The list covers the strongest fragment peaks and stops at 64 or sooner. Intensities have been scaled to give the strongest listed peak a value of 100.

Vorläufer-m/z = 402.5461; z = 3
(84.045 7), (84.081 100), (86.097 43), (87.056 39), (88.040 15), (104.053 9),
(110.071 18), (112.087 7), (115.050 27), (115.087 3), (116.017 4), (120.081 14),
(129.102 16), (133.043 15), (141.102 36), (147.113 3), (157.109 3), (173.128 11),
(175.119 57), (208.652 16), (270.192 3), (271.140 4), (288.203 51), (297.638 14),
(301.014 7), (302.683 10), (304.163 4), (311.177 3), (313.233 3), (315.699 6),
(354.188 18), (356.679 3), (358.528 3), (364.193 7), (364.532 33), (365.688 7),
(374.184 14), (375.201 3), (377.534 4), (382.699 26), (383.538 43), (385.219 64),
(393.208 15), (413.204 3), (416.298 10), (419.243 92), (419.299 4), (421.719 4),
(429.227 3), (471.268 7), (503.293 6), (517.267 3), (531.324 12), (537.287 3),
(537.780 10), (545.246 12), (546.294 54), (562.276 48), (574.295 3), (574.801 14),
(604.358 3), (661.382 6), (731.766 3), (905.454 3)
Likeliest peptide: RLDC[Carbamidomethyl]K[GG]MIR, 99%
Elemental formula: C48H88N18O14S2; Share of listed intensity explained: 34%; Backbone bonds with an ion: 6 of 7; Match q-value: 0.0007; Protein: Docking protein 1 (Dok1, P97465); Organism: Mus musculus
Ions assigned: 175.119 y_1, 288.203 y_2, 419.243 y_3, 661.382 y_4, 270.192 b_2, 385.219 b_3, 545.246 b_4, 157.109 y_1-H2O, 86.097 Imm-L/I, 88.040 Imm-D, 104.053 Imm-M, 112.087 Imm-R-NH3, 133.043 Imm-C(cam)

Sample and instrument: The sample originates from Mus musculus. Sample details: material: macrophages; treatment: vehicle (PBS); extract: K-ε-GG ubiquitin remnant peptide enrichment. Proteolysis: trypsin. Mass spectrometer Q Exactive, fragmentation HCD.